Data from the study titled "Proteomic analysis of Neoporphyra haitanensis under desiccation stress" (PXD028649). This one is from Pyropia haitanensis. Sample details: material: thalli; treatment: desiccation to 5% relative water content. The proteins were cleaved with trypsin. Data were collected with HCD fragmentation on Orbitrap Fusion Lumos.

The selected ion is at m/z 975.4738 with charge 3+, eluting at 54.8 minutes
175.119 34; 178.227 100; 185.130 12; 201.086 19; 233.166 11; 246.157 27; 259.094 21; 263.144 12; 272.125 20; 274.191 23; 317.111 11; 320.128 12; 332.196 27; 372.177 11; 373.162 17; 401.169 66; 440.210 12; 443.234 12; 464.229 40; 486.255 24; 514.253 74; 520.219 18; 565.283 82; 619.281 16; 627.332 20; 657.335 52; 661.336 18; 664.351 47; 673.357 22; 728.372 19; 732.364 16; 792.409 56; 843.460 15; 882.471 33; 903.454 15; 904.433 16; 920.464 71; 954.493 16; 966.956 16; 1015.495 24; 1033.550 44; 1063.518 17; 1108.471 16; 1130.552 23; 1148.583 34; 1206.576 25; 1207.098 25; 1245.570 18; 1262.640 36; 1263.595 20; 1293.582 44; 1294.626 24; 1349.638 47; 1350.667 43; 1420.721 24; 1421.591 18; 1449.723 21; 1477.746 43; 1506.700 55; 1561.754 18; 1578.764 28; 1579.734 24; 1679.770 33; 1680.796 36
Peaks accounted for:
ion	m/z
y1	175.119
internal AE	201.086
y2	246.157
internal EE	259.094
b3	272.125
internal SND	317.111
internal TSM	320.128
internal EEI	372.177
b4	401.169
y4	464.229
a5	486.255
b5	514.253
y5	565.283
b6	627.332
y6	664.351
y7	792.409
y8	920.464
y9	1033.550
y10-H2O	1130.552
y10	1148.583
y11-NH3	1245.570
y11	1262.640
y12	1349.638
y15-NH3	1561.754
y15	1578.764
y16	1679.770
Candidates, best first:
1) AAEEIIFGDAEVTTGASNDLQQVTSMAR, probability 99%
Formula: C122H198N34O47S | Calculated mass: 2923.3869 Da | Matched intensity: 49% | Backbone bonds with an ion: 17 of 27 | Observed mass: 2923.400 Da